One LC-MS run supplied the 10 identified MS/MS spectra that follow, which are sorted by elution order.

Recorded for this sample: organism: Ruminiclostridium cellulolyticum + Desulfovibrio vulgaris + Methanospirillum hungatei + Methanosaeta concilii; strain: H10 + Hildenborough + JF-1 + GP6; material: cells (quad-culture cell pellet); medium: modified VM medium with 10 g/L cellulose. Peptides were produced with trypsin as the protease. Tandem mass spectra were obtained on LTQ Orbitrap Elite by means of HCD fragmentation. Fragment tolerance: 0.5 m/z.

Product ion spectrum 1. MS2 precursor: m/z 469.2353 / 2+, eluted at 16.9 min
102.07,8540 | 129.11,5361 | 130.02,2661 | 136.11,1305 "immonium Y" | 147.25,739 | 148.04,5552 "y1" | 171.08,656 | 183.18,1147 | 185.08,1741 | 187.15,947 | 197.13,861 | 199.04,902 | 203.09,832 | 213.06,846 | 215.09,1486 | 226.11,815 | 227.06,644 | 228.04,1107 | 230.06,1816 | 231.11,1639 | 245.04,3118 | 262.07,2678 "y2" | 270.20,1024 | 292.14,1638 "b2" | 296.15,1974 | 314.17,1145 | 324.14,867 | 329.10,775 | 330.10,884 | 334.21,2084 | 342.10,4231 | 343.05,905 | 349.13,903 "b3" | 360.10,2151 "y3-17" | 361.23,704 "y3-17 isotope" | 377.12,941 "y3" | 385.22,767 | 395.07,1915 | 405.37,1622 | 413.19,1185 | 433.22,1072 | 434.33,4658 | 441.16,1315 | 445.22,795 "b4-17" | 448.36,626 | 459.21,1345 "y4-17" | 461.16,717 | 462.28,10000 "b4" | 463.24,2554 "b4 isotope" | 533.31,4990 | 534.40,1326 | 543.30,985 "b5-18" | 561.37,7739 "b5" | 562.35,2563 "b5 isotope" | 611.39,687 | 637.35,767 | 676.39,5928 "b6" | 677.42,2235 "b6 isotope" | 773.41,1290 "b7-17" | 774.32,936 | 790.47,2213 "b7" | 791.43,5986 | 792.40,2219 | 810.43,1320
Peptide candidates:
1. KYGIVDNE (0.99)

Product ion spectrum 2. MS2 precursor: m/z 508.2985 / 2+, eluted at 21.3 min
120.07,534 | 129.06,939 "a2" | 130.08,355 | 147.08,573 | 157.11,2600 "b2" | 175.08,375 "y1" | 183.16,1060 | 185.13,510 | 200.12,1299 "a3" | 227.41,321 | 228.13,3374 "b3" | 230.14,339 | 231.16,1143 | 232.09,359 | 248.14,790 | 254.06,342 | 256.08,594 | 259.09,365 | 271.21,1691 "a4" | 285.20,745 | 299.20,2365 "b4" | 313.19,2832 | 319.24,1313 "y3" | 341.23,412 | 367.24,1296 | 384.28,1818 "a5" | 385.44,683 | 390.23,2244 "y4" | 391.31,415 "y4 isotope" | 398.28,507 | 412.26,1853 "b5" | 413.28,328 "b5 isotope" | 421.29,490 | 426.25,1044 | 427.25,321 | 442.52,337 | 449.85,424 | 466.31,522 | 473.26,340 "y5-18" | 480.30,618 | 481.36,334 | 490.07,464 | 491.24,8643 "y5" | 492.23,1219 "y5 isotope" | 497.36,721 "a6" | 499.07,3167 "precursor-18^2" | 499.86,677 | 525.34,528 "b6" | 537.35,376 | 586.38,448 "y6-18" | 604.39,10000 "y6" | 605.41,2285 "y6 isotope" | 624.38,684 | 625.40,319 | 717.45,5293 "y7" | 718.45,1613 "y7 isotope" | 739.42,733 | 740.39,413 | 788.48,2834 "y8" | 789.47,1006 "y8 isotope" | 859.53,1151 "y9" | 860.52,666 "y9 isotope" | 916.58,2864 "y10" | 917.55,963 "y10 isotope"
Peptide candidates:
1. VGAALLTASGR (0.99)

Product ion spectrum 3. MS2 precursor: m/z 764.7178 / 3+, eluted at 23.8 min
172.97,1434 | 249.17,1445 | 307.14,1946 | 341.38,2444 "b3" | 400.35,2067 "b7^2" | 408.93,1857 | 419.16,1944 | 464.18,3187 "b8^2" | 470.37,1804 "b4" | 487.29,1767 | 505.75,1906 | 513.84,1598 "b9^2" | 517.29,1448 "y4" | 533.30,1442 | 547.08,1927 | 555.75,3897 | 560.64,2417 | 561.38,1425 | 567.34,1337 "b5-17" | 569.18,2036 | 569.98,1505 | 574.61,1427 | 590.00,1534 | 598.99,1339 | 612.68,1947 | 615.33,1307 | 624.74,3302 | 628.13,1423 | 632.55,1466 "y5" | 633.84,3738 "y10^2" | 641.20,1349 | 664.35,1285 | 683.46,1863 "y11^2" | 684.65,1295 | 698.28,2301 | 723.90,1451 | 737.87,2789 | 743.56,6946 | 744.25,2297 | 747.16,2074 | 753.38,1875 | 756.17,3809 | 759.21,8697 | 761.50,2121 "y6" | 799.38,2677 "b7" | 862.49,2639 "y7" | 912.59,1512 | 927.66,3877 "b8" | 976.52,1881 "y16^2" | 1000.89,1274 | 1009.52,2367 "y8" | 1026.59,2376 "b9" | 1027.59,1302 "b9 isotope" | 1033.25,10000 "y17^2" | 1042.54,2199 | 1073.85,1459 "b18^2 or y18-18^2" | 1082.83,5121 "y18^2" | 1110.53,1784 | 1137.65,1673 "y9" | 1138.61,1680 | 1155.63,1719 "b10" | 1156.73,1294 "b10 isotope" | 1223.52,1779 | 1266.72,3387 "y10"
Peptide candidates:
1. KVIENSQQVEQM[Oxidation]TEDLKEK (0.99)

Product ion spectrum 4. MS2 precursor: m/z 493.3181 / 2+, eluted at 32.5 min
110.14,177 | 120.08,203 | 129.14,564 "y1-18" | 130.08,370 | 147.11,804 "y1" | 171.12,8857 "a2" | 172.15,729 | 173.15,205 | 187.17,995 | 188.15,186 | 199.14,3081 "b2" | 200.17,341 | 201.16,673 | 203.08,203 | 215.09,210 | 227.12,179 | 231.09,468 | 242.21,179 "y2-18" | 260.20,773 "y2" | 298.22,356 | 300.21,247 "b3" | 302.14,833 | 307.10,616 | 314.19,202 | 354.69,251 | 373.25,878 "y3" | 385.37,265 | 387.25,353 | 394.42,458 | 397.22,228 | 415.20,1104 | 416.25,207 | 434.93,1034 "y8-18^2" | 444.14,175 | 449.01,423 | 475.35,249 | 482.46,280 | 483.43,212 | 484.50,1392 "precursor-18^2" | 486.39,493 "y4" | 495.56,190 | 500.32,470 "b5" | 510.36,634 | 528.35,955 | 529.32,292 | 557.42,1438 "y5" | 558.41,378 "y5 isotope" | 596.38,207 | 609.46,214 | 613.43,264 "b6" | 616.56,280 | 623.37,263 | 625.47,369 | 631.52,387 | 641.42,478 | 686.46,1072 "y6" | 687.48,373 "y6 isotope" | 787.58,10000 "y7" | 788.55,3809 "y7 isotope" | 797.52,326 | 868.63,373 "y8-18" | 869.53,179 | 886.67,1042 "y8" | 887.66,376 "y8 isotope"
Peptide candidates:
1. VVTEALLLK (0.99)

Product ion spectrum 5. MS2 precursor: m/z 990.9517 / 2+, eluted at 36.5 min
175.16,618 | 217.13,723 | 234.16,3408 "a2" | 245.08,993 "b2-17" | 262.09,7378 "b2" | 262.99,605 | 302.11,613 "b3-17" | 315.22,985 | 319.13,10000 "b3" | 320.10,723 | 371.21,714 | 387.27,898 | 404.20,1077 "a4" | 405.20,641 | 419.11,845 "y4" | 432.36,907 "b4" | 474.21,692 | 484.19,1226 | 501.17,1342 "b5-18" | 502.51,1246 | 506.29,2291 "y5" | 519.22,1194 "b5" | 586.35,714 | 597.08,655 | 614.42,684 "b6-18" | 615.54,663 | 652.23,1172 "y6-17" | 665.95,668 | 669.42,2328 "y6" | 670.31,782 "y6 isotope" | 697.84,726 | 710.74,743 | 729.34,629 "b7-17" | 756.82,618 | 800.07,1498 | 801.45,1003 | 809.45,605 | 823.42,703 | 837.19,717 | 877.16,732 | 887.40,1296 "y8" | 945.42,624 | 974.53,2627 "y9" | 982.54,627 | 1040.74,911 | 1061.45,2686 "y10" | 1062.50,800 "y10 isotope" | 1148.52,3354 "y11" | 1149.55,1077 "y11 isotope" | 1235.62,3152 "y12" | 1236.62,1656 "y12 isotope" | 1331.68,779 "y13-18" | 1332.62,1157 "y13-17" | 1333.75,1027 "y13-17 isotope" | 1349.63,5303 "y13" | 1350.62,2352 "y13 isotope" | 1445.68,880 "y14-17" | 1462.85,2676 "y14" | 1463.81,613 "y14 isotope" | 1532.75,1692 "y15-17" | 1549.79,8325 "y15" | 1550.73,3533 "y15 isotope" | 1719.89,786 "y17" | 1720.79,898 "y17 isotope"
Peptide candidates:
1. NFGISLNSSSSSMYSNGTK (0.99)

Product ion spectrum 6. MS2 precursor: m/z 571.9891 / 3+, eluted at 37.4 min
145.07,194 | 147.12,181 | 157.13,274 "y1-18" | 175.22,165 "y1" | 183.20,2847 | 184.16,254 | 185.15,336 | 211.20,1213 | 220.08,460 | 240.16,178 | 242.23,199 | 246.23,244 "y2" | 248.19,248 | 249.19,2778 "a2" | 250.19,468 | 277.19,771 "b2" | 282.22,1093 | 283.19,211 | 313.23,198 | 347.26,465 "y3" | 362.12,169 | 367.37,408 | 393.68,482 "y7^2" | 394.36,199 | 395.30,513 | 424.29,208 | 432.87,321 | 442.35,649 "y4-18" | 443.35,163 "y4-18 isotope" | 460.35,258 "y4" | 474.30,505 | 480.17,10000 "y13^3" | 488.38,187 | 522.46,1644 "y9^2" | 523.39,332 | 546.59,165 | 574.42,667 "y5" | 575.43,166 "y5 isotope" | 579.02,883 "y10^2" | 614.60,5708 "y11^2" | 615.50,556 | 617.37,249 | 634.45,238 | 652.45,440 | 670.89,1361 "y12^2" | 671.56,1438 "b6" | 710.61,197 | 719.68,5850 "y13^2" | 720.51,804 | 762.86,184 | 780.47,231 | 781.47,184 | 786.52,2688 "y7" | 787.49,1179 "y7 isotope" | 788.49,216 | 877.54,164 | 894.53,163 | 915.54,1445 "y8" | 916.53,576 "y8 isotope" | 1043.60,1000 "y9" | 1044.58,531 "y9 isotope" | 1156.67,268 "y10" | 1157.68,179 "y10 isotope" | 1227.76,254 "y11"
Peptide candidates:
1. YLPIAIKEPDNLTAR (0.99)

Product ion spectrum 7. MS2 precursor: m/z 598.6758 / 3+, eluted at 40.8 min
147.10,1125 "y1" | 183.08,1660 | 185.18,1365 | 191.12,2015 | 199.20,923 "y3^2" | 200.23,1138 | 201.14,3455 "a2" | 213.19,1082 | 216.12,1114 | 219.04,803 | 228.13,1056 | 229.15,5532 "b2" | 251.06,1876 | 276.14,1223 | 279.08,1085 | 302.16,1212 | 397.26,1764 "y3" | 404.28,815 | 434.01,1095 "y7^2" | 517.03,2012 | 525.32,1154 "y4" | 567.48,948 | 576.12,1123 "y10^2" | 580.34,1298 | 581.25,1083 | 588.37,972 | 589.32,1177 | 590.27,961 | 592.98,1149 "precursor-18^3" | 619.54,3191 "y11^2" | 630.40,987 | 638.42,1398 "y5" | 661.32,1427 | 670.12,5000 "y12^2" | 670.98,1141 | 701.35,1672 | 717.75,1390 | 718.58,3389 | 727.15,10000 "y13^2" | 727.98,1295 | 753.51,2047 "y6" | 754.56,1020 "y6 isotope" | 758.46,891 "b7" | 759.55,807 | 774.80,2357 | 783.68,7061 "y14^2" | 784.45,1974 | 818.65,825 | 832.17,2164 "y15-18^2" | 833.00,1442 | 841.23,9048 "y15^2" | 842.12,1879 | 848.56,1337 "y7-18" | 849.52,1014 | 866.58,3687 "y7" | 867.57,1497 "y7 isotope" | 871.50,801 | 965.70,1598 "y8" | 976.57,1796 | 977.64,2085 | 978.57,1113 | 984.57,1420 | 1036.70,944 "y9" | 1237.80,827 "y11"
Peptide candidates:
1. IDINTSNAVIDIKHIK (0.99)

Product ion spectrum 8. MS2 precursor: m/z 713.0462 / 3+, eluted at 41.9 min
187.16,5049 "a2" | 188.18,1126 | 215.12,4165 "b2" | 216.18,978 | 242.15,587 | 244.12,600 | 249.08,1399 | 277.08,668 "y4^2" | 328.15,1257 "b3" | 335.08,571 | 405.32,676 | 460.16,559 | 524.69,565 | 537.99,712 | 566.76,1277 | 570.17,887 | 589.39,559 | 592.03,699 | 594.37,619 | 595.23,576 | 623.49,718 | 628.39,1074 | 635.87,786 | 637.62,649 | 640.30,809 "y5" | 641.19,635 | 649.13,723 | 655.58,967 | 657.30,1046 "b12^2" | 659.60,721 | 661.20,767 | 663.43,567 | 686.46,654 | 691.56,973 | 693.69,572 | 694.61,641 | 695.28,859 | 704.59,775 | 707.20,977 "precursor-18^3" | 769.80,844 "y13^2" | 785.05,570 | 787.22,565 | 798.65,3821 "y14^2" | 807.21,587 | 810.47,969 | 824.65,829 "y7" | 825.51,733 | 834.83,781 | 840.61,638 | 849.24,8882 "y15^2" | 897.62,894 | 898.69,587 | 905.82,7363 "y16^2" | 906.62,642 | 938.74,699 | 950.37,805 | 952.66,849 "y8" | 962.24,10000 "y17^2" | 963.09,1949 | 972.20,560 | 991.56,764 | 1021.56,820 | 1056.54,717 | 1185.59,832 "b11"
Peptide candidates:
1. TILLTGDRDSLQLASNYTR (0.99)

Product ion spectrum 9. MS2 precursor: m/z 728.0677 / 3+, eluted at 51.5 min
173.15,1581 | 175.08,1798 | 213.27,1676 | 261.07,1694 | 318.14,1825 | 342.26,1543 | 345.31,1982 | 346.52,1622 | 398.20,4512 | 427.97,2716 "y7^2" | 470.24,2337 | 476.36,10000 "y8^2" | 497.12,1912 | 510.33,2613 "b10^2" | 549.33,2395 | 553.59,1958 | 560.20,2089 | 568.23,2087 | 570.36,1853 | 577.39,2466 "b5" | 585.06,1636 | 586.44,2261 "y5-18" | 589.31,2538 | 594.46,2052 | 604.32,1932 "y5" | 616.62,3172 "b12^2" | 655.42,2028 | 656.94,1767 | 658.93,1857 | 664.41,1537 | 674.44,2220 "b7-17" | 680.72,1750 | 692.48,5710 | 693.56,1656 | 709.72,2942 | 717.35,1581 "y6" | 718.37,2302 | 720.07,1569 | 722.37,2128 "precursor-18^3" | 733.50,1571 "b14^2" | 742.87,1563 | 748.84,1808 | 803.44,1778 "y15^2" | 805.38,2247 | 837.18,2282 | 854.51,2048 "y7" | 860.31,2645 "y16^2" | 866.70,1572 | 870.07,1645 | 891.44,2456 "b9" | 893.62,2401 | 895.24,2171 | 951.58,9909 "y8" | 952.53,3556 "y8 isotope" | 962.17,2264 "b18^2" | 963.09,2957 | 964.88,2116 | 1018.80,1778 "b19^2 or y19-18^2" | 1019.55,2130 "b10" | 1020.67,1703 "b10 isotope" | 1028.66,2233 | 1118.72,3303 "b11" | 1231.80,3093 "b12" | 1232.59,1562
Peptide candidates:
1. KGDYLGGTVQVIPHITNEIK (0.99)

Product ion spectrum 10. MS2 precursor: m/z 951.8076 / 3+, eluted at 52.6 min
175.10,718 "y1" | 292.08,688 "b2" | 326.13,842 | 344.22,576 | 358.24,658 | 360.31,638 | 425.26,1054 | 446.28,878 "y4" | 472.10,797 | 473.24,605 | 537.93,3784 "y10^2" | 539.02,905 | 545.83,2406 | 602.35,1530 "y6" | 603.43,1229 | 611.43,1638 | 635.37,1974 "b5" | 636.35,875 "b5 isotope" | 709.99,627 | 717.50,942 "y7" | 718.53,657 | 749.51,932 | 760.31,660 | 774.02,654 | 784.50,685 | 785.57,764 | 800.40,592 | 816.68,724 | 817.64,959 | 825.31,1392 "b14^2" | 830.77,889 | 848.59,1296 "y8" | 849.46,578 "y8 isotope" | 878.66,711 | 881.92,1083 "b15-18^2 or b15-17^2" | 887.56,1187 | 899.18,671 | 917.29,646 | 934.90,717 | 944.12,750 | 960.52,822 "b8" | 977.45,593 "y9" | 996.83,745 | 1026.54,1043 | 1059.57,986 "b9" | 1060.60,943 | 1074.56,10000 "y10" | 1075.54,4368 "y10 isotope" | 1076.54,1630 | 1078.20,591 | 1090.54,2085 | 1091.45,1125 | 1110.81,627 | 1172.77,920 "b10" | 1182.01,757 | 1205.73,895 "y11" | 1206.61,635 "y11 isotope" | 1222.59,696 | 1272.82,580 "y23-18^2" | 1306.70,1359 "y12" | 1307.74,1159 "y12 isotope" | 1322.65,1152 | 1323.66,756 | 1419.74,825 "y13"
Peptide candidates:
1. YKELTPDLVIM[Oxidation]DITMPEMDGVTAVR (0.90)
2. YKELTPDLVIMDITM[Oxidation]PEMDGVTAVR (0.10)
The fragments leave the site open.